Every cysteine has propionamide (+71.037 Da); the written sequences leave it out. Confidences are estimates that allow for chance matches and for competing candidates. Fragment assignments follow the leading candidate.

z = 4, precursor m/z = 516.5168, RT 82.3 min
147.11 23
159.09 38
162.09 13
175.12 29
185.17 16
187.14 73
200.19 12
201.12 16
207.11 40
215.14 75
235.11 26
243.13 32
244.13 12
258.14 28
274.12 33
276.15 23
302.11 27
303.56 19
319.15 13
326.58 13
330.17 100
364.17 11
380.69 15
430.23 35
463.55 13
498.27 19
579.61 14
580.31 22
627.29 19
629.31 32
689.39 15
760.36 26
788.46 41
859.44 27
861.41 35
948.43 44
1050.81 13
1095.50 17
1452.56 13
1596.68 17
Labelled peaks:
y1 175.12
a2 187.14
internal IS 201.12
internal FS-CO 207.11
b2 215.14
internal FS 235.11
y6 2+ 380.69
b4 430.23
y4 498.27
b6-H2O 580.31
y11 2+ 627.29
y5 629.31
y6 760.36
y7 861.41
y8 948.43
y9 1095.50
Proposed peptide: LTNTPAVISAFSTMMSVHR (99%)
Molecular formula: C89H147N25O27S2
Bond coverage: 10 of 18
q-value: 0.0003
Protein match: ATP synthase peripheral stalk subunit OSCP, mitochondrial (ATP5PO, P13621)
Residues: 118-136
Precursor neutral mass: 2062.038 Da
Residues the ladder does not order: L1-T2, N3-T4, P5-I8, S9-A10, S16-H18

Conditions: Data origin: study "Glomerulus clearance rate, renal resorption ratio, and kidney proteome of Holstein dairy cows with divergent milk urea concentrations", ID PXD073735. Sample from Bos taurus. The sample: strain: German Holstein; material: kidney cortex and medulla; medium: total mixed ration, 15% crude protein. The enzyme used for digestion was trypsin. These spectra were measured on Q Exactive HF.